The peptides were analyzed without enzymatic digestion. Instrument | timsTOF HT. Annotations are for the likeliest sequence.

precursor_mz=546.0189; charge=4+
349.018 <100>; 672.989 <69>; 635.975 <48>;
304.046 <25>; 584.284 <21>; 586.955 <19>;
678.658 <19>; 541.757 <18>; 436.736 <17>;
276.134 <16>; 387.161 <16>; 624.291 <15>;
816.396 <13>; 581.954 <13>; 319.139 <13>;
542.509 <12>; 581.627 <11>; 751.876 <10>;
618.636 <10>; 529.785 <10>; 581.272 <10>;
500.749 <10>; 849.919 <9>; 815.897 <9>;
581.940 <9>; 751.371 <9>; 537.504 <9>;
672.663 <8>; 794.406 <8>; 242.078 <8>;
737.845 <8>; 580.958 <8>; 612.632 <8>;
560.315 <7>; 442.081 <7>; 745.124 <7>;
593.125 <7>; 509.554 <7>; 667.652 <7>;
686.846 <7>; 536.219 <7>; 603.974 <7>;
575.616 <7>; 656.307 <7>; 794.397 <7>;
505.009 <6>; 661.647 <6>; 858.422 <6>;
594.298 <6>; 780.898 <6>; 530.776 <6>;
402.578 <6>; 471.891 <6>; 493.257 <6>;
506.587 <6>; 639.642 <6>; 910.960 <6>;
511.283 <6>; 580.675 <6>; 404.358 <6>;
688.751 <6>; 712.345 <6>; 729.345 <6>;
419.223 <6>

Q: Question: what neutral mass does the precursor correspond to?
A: With 1.00728 as the proton mass, (m/z − 1.00728) × 4 = 2180.046 Da.

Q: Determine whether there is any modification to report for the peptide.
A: None to report.

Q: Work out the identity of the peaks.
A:
ion	m/z
y2+ +HY	319.139
y7++	436.736
y10++ +EGE	594.298
y12++ +GK	686.846
y13++ +E	751.371
y14++ +E	815.897
y15+++ +Q	586.955
y16+++ +F	635.975
y17+++ +Q	678.658
b2+ +FQ	276.134
prec-NH3++++	541.757
y13++ isotope	751.876
y14++ isotope	816.396

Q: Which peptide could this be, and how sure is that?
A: FQFQEEGKEGENRAVIHY
Posterior probability: 0.99

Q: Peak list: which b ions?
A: b2.

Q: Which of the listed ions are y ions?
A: y2, y7, y10, y12, y13, y14, y15, y16 and y17.

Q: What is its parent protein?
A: Actin-related protein 2/3 complex subunit 2 (Arpc2, Q9CVB6), residues 129 to 146.